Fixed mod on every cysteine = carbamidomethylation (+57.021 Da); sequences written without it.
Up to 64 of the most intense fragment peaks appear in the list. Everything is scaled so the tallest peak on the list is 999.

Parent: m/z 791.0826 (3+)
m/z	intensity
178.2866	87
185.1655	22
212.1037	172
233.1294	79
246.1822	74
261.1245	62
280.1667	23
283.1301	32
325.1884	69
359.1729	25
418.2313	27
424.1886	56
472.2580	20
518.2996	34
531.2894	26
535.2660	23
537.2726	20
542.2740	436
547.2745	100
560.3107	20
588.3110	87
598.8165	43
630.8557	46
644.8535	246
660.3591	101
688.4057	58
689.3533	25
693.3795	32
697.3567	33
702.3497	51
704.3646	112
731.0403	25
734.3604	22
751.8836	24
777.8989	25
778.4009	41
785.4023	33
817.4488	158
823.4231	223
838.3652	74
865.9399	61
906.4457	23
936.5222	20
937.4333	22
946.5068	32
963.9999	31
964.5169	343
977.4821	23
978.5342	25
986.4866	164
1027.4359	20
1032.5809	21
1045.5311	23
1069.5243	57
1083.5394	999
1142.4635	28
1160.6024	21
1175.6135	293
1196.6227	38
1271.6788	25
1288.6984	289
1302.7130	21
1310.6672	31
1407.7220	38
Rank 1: unknown
Measured neutral mass: 2370.226 Da

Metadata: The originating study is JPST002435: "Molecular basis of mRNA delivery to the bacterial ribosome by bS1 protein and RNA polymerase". The sample was obtained from Escherichia coli. The sample: fraction: peptide SEC fraction 8. Cleaved with trypsin. Instrument: Orbitrap Fusion Lumos (fragmentation by HCD).